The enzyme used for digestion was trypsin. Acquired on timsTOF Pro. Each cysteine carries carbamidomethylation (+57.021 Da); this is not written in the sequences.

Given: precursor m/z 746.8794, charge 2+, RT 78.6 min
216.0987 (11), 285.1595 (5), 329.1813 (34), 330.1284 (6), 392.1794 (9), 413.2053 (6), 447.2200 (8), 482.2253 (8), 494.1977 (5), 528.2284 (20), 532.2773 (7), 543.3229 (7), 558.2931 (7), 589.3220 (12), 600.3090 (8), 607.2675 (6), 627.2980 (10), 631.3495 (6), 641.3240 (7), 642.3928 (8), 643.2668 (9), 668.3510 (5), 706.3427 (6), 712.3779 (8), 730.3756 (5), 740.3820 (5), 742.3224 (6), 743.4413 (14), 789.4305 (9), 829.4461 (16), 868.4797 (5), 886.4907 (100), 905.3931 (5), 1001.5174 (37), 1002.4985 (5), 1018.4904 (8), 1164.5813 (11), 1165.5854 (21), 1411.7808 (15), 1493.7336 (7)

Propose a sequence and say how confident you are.
* TNIYDPSLDDVLK	very high, 99%

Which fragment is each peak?
b2: 216.0987
b3: 329.1813
internal DDV: 330.1284
internal IYD: 392.1794
internal DPSL: 413.2053
internal PSLDD: 528.2284
y5: 589.3220
b5: 607.2675
internal PSLDDV: 627.2980
y7: 789.4305
y8-H2O: 868.4797
y8: 886.4907
y9: 1001.5174
y10: 1164.5813

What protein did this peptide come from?
SWI/SNF and RSC complexes subunit ssr1 (ssr1, O13788), residues 196 to 208.

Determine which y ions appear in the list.
y5, y7, y8, y9 and y10.